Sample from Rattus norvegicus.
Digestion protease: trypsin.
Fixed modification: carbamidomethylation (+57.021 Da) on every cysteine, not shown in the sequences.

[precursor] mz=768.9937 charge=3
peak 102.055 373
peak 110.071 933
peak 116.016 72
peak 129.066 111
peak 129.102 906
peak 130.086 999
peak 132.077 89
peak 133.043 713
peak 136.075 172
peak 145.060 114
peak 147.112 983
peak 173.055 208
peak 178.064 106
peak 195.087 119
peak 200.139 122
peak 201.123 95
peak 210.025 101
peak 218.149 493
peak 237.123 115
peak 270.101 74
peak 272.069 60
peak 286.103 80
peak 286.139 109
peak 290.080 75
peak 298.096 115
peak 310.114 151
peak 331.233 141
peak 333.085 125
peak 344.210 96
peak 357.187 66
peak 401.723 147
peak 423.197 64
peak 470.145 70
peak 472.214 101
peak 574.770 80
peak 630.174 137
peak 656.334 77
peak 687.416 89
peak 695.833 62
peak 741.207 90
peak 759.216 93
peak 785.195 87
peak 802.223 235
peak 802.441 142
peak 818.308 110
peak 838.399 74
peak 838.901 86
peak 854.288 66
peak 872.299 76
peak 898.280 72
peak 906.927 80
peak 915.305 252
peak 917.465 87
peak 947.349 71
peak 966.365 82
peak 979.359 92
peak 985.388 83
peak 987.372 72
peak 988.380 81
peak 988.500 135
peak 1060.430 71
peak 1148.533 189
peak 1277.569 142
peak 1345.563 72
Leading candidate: (carb)-ECCHGDLLECADDRAELAK - 90%
PTMs: carbamylation on the N-terminus
Chemical formula: C90H145N29O36S3
Monoisotopic mass: 2303.9569 Da
Intensity explained: 82%
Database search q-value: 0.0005
Source protein: Albumin (Alb, P02770)
Protein positions: 268-286
Protein's organism: Rattus norvegicus
Precursor neutral mass: 2303.959 Da
Residues the ladder does not order: G5-D6, R14-E16
Matched peaks: 102.055 -> Imm-E, 110.071 -> Imm-H, 129.102 -> y(1)-H2O+, 130.086 -> y(1)-NH3+, 133.043 -> Imm-C(cam), 145.060 -> a(1)+, 147.112 -> y(1)+, 173.055 -> b(1)+, 195.087 -> internal-HG, 200.139 -> y(2)-H2O+, 201.123 -> y(2)-NH3+, 218.149 -> y(2)+, 270.101 -> internal-CH-CO, 272.069 -> internal-EC-H2O, 286.139 -> internal-GDL, 290.080 -> internal-EC, 298.096 -> internal-CH, 310.114 -> internal-HGD, 331.233 -> y(3)+, 333.085 -> b(2)+, 344.210 -> y(6)++, 357.187 -> internal-RAE, 401.723 -> y(7)++, 423.197 -> internal-HGDL, 470.145 -> internal-CHGD, 472.214 -> internal-DRAE, 574.770 -> y(10)++, 630.174 -> b(4)+, 687.416 -> y(6)+, 695.833 -> y(12)++, 802.223 -> b(6)+, 802.441 -> y(7)+, 838.399 -> y(15)++, 838.901 -> y(15)++ M+1, 906.927 -> y(16)++, 915.305 -> b(7)+, 917.465 -> y(8)+, 979.359 -> b(16)-NH3++, 988.500 -> y(9)+, 1148.533 -> y(10)+, 1277.569 -> y(11)+